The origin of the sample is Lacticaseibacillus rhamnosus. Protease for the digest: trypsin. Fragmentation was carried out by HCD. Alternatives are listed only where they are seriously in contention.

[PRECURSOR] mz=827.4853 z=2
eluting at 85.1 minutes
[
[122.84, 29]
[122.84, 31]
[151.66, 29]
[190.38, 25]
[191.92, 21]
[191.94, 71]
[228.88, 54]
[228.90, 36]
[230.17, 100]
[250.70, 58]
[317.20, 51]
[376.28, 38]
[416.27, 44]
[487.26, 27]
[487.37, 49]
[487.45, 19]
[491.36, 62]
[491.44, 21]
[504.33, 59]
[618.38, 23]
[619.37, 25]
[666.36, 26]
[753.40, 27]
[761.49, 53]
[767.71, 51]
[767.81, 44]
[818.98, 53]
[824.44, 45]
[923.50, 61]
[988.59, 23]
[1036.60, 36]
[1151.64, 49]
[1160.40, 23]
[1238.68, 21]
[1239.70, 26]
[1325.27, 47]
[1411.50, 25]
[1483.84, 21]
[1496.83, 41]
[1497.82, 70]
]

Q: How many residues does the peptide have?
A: 11 residues long.

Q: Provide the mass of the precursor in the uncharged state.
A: 1652.956 Da, from (m/z − 1.00728) × 2.

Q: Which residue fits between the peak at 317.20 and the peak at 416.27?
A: They sit 99.07 apart, and that matches valine (V) (residue mass 99.07).

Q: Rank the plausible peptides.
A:
- (tmt)-SVSYSAVINQK(tmt), probability 99%

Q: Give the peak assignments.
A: 376.28: y1, 504.33: y2, 618.38: y3, 988.59: y7, 1238.68: y9, 317.20: b1, 416.27: b2, 666.36: b4, 753.40: b5, 824.44: b6, 923.50: b7, 1036.60: b8, 818.98: parent-17(2+), 230.17: tag ion, 1239.70: y9 isotope

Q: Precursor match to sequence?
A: Calculated m/z 827.4824 implies an error of +3.5 ppm.

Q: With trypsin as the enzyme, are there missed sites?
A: No.